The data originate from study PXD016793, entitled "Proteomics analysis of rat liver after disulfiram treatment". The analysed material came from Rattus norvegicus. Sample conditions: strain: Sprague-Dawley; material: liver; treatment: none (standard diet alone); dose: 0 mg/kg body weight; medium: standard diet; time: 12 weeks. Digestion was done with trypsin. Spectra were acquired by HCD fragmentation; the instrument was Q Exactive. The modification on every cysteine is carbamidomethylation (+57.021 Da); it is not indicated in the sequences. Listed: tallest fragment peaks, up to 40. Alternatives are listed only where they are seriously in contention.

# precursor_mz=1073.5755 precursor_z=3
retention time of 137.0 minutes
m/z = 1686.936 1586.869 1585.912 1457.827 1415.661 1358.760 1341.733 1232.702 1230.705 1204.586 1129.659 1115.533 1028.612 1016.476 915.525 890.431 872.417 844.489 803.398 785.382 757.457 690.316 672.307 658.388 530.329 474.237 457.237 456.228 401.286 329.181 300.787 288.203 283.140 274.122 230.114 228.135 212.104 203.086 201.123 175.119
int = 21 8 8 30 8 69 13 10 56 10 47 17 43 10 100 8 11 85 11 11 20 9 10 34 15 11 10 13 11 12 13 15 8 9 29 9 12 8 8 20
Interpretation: MAASLSELSGSVAQTVTQVQTTLASVQELLR, 0.99
Calculated mass: 3217.6864 Da
Precursor error: +5.7 ppm
Matched intensity: 93%
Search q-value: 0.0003
Taxon: Rattus norvegicus
Measured neutral mass: 3217.705 Da
Stretches of unproven order: M1-A2, S4-L5, S6-E7, G10-A13, Q14-V16, T17-Q18
Fragment assignments:
175.119	y(1)
201.123	int(SL)
203.086	b(2)
212.104	int(QT-H2O)
228.135	int(QV)
230.114	int(QT)
274.122	b(3)
288.203	y(2)
329.181	int(QTV)
401.286	y(3)
456.228	b(5)-H2O
457.237	int(TQVQ)
474.237	b(5)
530.329	y(4)
658.388	y(5)
672.307	b(7)-H2O
690.316	b(7)
757.457	y(6)
785.382	b(8)-H2O
803.398	b(8)
844.489	y(7)
872.417	b(9)-H2O
890.431	b(9)
915.525	y(8)
1016.476	b(11)-H2O
1028.612	y(9)
1115.533	b(12)-H2O
1129.659	y(10)
1204.586	b(13)
1230.705	y(11)
1341.733	y(12)-NH3
1358.760	y(12)
1457.827	y(13)
1686.936	y(15)